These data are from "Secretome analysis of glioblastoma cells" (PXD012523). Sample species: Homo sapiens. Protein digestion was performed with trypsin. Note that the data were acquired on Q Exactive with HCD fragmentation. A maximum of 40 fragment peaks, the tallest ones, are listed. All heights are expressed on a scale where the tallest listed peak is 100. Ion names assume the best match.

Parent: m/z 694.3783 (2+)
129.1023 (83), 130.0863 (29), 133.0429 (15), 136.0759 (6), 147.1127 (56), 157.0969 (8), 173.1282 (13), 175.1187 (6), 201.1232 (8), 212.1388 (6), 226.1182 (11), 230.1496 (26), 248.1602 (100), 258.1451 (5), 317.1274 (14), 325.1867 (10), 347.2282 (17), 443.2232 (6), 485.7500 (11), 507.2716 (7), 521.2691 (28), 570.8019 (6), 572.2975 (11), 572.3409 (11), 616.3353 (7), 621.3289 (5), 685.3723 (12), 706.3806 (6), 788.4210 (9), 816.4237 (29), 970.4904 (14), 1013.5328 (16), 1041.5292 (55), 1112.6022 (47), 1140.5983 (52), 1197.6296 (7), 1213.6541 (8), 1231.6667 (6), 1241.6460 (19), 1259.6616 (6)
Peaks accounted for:
147.1127 → y1 +K
248.1602 → y2 +T
347.2282 → y3 +V
572.3409 → y6 +PGA
1231.6667 → y11
616.3353 → y11^2
157.0969 → b2 +GV
317.1274 → b3 +C(cam)
572.2975 → b5 +VR
816.4237 → b7 +PF
970.4904 → b9 +PG
485.7500 → b9^2
1041.5292 → b10 +A
521.2691 → b10^2
1140.5983 → b11 +V
570.8019 → b11^2
1241.6460 → b12 +T
621.3289 → b12^2
130.0863 → y1-NH3
230.1496 → y2-H2O
1213.6541 → y11-H2O
129.1023 → a2
788.4210 → a7
1013.5328 → a10
1112.6022 → a11
685.3723 → precursor-H2O^2
173.1282 → int(VT-CO)
201.1232 → int(VT)
226.1182 → int(PGA)
325.1867 → int(PGAV)
133.0429 → immonium C(cam)
Top candidate: GVC(cam)VRPFPGAVTK (prob. 99%)
Modifications: carbamidomethylation on C3 | Theoretical neutral mass: 1386.7442 Da | Precursor error: -1.5 ppm | Intensity explained: 93% | Bonds covered: 8 of 12 | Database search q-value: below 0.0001 | Species: Homo sapiens | Observed mass: 1386.742 Da